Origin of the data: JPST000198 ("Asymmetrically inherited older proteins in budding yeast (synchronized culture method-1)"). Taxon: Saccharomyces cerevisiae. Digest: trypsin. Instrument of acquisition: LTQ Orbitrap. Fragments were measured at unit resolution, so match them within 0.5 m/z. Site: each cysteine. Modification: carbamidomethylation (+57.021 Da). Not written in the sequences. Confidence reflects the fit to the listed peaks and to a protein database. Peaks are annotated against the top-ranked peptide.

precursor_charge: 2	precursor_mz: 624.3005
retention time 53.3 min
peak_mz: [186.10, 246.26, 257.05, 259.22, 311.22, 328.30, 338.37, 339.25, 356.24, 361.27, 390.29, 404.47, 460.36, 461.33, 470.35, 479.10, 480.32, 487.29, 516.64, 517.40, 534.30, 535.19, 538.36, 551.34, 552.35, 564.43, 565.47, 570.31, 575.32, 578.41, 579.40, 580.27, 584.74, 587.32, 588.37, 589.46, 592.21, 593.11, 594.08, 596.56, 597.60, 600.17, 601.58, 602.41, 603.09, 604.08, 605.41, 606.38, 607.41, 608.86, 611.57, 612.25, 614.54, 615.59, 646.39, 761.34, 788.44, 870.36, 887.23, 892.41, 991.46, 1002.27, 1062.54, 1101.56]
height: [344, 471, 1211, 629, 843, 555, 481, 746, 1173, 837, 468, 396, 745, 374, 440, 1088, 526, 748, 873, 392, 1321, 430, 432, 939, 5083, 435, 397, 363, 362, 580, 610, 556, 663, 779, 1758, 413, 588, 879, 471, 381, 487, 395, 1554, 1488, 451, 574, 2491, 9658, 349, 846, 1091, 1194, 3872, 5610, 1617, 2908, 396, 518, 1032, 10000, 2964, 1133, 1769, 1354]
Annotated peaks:
m/z 246.26: y2 +VK
m/z 361.27: y3 +D
m/z 460.36: y4 +V
m/z 646.39: y6 +GE
m/z 761.34: y7 +D
m/z 892.41: y8 +M
m/z 991.46: y9 +V
m/z 1062.54: y10 +A
m/z 186.10: b2 +AN
m/z 257.05: b3 +A
m/z 356.24: b4 +V
m/z 487.29: b5 +M
m/z 788.44: b8 +DGE
m/z 1101.56: b11 +VDV
m/z 339.25: b4-NH3
m/z 470.35: b5-NH3
m/z 870.36: b9-NH3
m/z 328.30: a4
m/z 615.59: precursor-H2O(2+)
Best hit: ANAVMDGEVDVK
Estimated probability: 0.99
Other candidates: none
PTMs: none; Formula: C51H86N14O20S; Bonds covered: 9 of 11; Species: Saccharomyces cerevisiae; Residues whose order the peaks leave open: A1-N2, G7-E8